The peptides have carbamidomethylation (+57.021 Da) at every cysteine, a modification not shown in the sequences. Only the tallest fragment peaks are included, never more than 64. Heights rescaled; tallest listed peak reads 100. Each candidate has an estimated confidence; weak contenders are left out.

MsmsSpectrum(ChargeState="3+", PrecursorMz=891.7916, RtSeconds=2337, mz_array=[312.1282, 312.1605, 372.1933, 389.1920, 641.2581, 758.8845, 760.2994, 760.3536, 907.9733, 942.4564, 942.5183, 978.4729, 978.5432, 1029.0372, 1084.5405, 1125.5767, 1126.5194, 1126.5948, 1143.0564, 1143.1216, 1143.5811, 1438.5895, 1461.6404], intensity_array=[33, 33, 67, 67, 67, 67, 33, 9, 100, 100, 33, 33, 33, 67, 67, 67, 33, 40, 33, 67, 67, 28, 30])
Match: TSSLVEELGQIDYIFSDKTGTLTR
Estimated probability: 0.60
Other candidates: none in contention
Annotated peaks: y(13) 2+ at 758.8845; y(16) 2+ at 907.9733; y(18) 2+ at 1029.0372; y(19)-H2O 2+ at 1084.5405; y(10) at 1125.5767; b(21) 2+ at 1143.0564

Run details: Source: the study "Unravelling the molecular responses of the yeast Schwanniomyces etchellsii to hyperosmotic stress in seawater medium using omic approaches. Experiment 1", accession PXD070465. Recorded for this sample: organism: Schwanniomyces etchellsii; strain: CECT 11406; material: yeast cells. Digestion: trypsin. The peptides were measured on TripleTOF 6600+.